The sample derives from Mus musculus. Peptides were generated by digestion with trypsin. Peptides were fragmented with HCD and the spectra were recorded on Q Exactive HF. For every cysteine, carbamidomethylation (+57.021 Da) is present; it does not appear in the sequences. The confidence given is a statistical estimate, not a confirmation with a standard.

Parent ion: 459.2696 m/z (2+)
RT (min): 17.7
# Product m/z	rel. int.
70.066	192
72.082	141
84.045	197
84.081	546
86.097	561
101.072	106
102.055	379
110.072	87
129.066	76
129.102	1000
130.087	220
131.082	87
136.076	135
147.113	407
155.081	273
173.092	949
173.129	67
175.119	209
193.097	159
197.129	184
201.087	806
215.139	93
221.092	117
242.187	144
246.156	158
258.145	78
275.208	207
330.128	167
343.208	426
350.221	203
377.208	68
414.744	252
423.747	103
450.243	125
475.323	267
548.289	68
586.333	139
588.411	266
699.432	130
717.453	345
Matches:
  AEELSLKK (prob. 0.99)
Chemical formula: C40H72N10O14 | Calculated mass: 916.5229 Da | Error: +1.9 ppm | Bonds covered: 6 of 7 | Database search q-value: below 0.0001 | From protein: Myomesin-1 (Myom1, Q62234) | Taxon: Mus musculus
Fragment matches:
- y1-H2O+, 129.10
- a2+, 173.09
- b2+, 201.09
- immonium L/I, 86.10
- immonium K-NH3, 84.08
- y1+, 147.11
- immonium E, 102.06
- y6+, 717.45
- y4+, 475.32
- y5+, 588.41
- y7-H2O++, 414.74
- y1-NH3+, 130.09
- y2+, 275.21
- y6-H2O++, 350.22
- immonium E-H2O, 84.05
- b3+, 330.13
- int LK, 242.19
- y6-H2O+, 699.43
- y7++, 423.75
- b7-H2O++, 377.21